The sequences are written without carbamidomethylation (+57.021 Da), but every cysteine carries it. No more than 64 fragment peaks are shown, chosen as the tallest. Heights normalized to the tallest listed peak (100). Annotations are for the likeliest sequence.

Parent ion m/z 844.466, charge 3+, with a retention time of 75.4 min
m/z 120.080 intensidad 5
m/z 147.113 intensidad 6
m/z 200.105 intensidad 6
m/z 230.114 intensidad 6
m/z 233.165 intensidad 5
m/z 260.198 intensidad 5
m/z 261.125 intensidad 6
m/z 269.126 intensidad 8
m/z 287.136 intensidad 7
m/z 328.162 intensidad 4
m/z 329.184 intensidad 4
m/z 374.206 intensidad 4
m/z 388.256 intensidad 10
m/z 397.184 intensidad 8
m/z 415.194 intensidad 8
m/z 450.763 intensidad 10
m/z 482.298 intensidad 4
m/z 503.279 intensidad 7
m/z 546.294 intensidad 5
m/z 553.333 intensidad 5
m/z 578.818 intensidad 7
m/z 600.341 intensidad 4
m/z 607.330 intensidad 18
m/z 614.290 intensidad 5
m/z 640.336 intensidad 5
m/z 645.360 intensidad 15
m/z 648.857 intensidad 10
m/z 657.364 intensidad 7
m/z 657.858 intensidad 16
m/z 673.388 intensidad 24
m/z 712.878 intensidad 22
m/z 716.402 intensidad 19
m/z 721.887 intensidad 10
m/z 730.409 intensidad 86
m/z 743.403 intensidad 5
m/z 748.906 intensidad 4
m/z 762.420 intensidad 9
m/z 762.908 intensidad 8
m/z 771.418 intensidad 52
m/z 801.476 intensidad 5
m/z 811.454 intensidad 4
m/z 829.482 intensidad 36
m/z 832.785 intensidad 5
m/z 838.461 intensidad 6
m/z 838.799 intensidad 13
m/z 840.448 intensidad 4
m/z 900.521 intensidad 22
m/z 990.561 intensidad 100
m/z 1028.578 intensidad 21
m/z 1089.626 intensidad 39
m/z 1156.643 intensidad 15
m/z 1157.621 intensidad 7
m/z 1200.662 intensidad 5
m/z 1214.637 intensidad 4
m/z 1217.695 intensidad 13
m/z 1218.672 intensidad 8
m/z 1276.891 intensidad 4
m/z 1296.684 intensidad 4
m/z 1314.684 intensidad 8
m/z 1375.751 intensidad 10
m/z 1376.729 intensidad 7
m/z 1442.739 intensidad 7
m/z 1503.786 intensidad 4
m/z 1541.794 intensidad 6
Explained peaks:
  147.113 y1+ +K
  260.198 y2+ +I
  388.256 y4+ +GA
  503.279 y5+ +D
  673.388 y7+ +GI
  730.409 y8+ +G
  990.561 y10+ +FI
  1089.626 y11+ +V
  1217.695 y12+ +Q
  1375.751 y14+ +GT
  261.125 b2+ +YP
  374.206 b3+ +L
  546.294 b5+ +TA
  645.360 b6+ +V
  716.402 b7+ +A
  829.482 b8+ +I
  900.521 b9+ +A
  1028.578 b10+ +Q
  1156.643 b11+ +Q
  1314.684 b13+ +GT
  1442.739 b14+ +Q
  1200.662 y12-NH3+
  600.341 y12-H2O++
  743.403 y15-H2O++
  1296.684 b13-H2O+
  838.461 p-H2O+++
  838.799 p-NH3+++
  200.105 int. AQ
  230.114 int. TQ
  269.126 int. QGT-H2O
  287.136 int. QGT
  328.162 int. AQQ
  329.184 int. TQV
  415.194 int. QQGT
  482.298 int. PLTAV
  553.333 int. PLTAVA
  120.080 imm. F
Proposed peptide: YPLTAVAIAQQGTQVFIGGIDGAIK
Assignment confidence: 85%
Other contenders: PYLTAVAIAQQGTQVFIGGIDGAIK, probability 15%
Two adjacent residues could be the other way round.
PTMs: none
Chemical formula: C116H187N29O34
Bond coverage: 18 of 24
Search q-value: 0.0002
From protein: Pre-mRNA-splicing factor cwf17 (cwf17, O94620)
Position in protein: 178-202
Stretches of unproven order: Y1-P2, T4-A5, G12-T13, F16-I17, G19-I20, G22-A23

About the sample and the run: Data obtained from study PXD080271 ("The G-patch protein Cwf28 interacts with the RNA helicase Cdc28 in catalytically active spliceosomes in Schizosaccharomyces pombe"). Biological source: Schizosaccharomyces pombe. Protein cleavage by trypsin. Measured on LTQ Orbitrap Elite (HCD).